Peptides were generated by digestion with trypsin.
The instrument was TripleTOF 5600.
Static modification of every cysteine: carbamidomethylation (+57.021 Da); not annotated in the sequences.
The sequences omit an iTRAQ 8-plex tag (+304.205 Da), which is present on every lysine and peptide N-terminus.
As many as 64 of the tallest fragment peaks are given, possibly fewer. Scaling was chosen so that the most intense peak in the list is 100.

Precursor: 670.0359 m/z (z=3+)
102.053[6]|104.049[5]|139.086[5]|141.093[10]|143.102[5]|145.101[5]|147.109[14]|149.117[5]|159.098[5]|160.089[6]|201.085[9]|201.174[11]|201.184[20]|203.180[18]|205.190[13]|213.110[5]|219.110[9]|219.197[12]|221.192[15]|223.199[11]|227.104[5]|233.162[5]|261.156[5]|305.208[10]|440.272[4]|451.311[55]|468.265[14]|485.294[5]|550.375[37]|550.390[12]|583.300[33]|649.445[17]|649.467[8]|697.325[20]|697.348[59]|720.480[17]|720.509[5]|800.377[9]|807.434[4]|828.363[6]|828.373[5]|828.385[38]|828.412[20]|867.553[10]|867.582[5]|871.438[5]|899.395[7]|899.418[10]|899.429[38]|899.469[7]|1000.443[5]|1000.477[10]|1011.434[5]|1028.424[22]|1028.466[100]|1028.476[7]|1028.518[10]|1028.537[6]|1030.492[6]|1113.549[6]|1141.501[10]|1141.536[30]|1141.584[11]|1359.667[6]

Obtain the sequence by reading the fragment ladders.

The precursor at m/z 670.0359, charge 3+, has a neutral mass of 2007.086 Da.

y series, C-terminal end first, starting from the mass of water plus a proton (19.018):
y1 451.311: +432.293 = K(+304.21)
y2 550.390: +99.079 = V
y3 649.445: +99.055 = V
y4 720.480: +71.035 = A
y5 867.553: +147.073 = F
Spacing between the final y ion and MH+: 1140.54 = a stretch of undetermined residues

Start at 1.007 (a proton) and follow the b series from the N-terminus:
b1 468.265: +467.258 = Y with the terminal +304.21
b2 583.300: +115.035 = D
b3 697.348: +114.048 = N
b4 828.385: +131.037 = M
b5 899.418: +71.033 = A
b6 1028.466: +129.048 = E
b7 1141.536: +113.070 = L/I

With a calculated mass of 2007.096 Da, YDNMAELFAVVK is the matched peptide. Note that the steps do not separate L from I.

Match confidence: 0.99
Matched peaks: 1028.466: b6+, 697.348: b3+, 451.311: y1+, 828.385: b4+, 583.300: b2+, 1141.536: b7+, 649.445: y3+, 720.480: y4+, 468.265: b1+, 550.390: y2+, 899.418: b5+, 867.553: y5+, 201.085: int(AE), 219.110: int(FA), 1359.667: b9+, 102.053: immonium E, 1113.549: a7+, 1011.434: b6-NH3+, 233.162: int(LF-CO), 261.156: int(LF), 440.272: a1+